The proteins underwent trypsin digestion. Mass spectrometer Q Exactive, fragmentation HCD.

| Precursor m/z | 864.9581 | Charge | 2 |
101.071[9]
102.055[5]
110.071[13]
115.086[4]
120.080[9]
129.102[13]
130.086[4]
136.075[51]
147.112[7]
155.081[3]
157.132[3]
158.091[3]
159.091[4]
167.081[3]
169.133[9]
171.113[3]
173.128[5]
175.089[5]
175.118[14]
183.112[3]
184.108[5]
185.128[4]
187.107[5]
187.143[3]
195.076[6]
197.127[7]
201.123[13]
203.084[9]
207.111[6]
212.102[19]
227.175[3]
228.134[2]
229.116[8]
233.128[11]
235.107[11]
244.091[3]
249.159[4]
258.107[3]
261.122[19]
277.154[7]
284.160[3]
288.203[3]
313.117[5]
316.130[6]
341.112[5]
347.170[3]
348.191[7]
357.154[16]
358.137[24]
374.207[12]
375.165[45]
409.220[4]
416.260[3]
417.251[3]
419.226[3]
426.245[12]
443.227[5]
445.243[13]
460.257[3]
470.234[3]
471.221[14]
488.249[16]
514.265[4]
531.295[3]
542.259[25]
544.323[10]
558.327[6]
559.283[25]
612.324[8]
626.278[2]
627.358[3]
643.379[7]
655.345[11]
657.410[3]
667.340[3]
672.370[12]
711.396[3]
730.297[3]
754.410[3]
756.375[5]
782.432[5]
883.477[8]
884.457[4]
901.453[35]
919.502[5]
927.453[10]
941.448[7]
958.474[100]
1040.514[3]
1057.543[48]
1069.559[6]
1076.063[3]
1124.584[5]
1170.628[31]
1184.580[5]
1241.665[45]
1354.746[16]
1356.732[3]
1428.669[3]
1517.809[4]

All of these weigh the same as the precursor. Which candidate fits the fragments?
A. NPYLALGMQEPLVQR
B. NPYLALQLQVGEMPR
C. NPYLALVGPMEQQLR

Select C (NPYLALVGPMEQQLR).

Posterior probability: 0.99
Identified fragments: 101.071 Imm-Q; 102.055 Imm-E; 136.075 Imm-Y; 155.081 int. GP; 157.132 int. LA-28; 158.091 y1-17; 175.118 y1; 184.108 a2; 185.128 int. LA; 195.076 b2-17; 212.102 b2; 233.128 int. PY-28; 249.159 int. YL-28; 258.107 int. EQ; 261.122 int. PY; 277.154 int. YL; 288.203 y2; 347.170 a3; 348.191 int. YLA; 357.154 b3-18; 358.137 b3-17; 374.207 int. PYL; 375.165 b3; 416.260 y3; 445.243 int. PYLA; 460.257 a4; 470.234 b4-18; 471.221 b4-17; 488.249 b4; 542.259 b5-17; 544.323 y4; 558.327 int. PYLAL; 559.283 b5; 612.324 y11-18^2+; 655.345 b6-17; 672.370 b6; 754.410 b7-17; 901.453 y7; 941.448 y8-17; 958.474 y8; 1040.514 y9-17; 1057.543 y9; 1170.628 y10; 1241.665 y11; 1354.746 y12; 1517.809 y13